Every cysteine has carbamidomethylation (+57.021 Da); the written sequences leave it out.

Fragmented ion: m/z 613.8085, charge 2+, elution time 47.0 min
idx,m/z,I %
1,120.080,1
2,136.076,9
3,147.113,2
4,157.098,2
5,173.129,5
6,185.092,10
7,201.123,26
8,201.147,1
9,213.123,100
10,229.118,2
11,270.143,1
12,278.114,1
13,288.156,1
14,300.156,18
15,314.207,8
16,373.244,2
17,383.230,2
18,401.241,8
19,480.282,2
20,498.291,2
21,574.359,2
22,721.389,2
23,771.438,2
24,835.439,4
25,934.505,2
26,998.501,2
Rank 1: DLYNM[+15.9949]INTVK
Match probability: 90%
Not ruled out: n/a
Modifications: oxidation on M5 | Precursor neutral mass: 1225.602 Da | Peptide ends: one end was not made by the enzyme | Residues whose order the peaks leave open: D1-L2, I6-V9
Interpreted peaks:
* 136.076 = Imm-Y
* 147.113 = y1
* 201.123 = a2
* 229.118 = b2
* 574.359 = y5
* 721.389 = y6
* 771.438 = y7-CH4SO
* 835.439 = y7
* 934.505 = y8-CH4SO
* 998.501 = y8

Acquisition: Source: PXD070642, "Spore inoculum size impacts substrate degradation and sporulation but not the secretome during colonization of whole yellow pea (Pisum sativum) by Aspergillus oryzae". Species in the dataset: Lathyrus oleraceus and Aspergillus oryzae RIB40. The enzyme used for digestion was trypsin. The instrument in this experiment was Orbitrap Exploris 480.